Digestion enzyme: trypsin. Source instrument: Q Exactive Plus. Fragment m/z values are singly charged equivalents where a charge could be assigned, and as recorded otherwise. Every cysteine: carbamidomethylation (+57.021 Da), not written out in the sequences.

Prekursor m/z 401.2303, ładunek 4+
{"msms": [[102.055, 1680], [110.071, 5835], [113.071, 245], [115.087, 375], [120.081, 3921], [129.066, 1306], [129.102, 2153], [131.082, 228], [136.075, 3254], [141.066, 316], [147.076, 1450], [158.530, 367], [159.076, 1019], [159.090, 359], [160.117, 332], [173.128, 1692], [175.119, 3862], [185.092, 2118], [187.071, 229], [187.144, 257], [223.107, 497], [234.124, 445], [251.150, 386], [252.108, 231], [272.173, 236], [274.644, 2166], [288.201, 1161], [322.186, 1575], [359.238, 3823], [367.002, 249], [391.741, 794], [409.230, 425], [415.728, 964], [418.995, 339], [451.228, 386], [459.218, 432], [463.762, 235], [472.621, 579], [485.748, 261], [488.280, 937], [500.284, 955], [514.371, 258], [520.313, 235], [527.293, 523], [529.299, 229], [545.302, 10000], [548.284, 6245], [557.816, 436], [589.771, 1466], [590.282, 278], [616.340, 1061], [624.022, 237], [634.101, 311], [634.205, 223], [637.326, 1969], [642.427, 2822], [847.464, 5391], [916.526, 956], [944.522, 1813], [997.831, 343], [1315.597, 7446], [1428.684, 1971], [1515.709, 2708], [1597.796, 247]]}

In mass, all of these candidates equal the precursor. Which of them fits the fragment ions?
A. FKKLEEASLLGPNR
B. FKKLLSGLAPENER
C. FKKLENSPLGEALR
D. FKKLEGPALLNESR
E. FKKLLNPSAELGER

FKKLENSPLGEALR, option C. b and y ions that find a matching peak: 1 for A, 2 for B, 9 for C, 1 for D and 1 for E.

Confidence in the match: 99%
Fragment ions:
545.302 y5
847.464 b7
120.081 immonium F
175.119 y1
359.238 y3
944.522 b8
102.055 immonium E
288.201 y2
916.526 a8
488.280 y4
527.293 y5-H2O
557.816 b10 2+
463.762 b8-H2O 2+
529.299 b9 2+